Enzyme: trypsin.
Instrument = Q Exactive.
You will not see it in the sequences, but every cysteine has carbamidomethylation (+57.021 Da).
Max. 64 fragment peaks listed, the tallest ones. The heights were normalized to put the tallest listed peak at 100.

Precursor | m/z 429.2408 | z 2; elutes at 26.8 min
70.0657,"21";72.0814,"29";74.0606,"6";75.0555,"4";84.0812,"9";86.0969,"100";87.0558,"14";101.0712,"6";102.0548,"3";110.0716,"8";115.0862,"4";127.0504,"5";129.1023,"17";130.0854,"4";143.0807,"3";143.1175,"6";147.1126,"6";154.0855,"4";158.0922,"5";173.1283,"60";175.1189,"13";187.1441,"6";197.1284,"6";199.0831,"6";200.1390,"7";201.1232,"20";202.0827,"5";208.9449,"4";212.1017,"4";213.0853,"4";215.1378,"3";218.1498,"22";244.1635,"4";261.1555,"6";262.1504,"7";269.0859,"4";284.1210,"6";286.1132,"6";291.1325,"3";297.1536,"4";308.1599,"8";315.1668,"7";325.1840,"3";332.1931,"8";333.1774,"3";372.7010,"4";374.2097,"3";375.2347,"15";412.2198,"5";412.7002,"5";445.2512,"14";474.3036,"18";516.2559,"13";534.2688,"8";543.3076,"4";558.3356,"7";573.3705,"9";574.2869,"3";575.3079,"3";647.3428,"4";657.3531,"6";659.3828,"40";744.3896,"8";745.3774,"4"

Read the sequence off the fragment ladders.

Precursor neutral mass is 856.467 Da (m/z 429.2408, charge state 2+).

y series (read from the C-terminus; start 19.018, water plus a proton):
y1 147.1126: +128.0948 = K
y2 218.1498: +71.0372 = A
y3 333.1774: +115.0276 = D
y5 543.3076: +210.1302 = a gap (could be L/I + P, in either order)
y6 657.3531: +114.0455 = N
y7 744.3896: +87.0365 = S
From the last y ion to the intact peptide (MH+): 113.08 = L/I

b-ion series, N-terminus onward, starting at 1.007 (a proton):
b2 201.1232: +200.1159 = a gap (could be L/I + S, or T + V, in either order)
b3 315.1668: +114.0436 = N

From these steps alone: LSN<gap 210.1302>DAK. Each L may be isoleucine.

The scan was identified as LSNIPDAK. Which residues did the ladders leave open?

Gap 210.1302 -> IP (210.137)
The peptide's calculated mass is 856.465 Da.

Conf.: high
Interpreted peaks: [(70.0657, "P immonium"), (84.0812, "K-NH3 immonium"), (86.0969, "L/I immonium"), (87.0558, "N immonium"), (129.1023, "y1-H2O"), (130.0854, "y1-NH3"), (147.1126, "y1"), (173.1283, "a2"), (200.1390, "y2-H2O"), (201.1232, "b2"), (202.0827, "internal SN"), (213.0853, "internal PD"), (218.1498, "y2"), (297.1536, "b3-H2O"), (315.1668, "b3"), (325.1840, "internal NIP"), (333.1774, "y3"), (372.7010, "y7++"), (412.2198, "y4-H2O"), (543.3076, "y5"), (657.3531, "y6"), (744.3896, "y7")]